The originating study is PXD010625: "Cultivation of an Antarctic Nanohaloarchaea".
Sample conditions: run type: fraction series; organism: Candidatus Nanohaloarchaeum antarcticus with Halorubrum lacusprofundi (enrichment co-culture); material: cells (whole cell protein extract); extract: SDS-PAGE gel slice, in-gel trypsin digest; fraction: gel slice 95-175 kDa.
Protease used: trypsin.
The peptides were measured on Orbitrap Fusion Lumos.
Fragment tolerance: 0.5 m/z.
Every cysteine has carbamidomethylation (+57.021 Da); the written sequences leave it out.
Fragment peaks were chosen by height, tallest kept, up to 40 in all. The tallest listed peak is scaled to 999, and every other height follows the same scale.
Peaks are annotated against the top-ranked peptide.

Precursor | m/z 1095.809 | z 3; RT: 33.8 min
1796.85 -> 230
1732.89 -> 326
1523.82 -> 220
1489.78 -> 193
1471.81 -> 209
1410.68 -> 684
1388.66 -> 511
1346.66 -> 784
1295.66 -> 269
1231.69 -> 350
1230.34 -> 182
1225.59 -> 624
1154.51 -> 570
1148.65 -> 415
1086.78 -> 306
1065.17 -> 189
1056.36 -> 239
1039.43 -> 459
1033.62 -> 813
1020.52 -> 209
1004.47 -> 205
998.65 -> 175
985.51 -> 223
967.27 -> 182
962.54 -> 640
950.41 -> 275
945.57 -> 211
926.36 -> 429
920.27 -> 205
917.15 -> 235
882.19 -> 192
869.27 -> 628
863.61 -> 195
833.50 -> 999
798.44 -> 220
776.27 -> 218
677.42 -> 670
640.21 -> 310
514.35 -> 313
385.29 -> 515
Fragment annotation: 385.29 y3 +PLR; 514.35 y4 +E; 677.42 y5 +Y; 833.50 y7 +GV; 962.54 y8 +E; 1033.62 y9 +A; 1148.65 y10 +D; 1295.66 y11 +M[+15.9949]; 1410.68 y12 +D; 1523.82 y13 +I; 1796.85 y16 +GDT; 640.21 b7; 798.44 b9 +TG; 869.27 b10 +A; 926.36 b11 +G; 1039.43 b12 +L; 1154.51 b13 +D; 1225.59 b14 +A; 1388.66 b15 +Y; 1489.78 b16 +T; 882.19 b19^2+ +GDT; 945.57 y8-NH3
Proposed peptide: SAHDGGDTGAGLDAYTGDTIDM[+15.9949]DAEGVYEPLR
Confidence: confident
PTMs: oxidation on M22 | Elemental formula: C136H205N37O56S | Calculated mass: 3284.4052 Da | Matched intensity: 68% | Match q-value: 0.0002 | Measured neutral mass: 3284.405 Da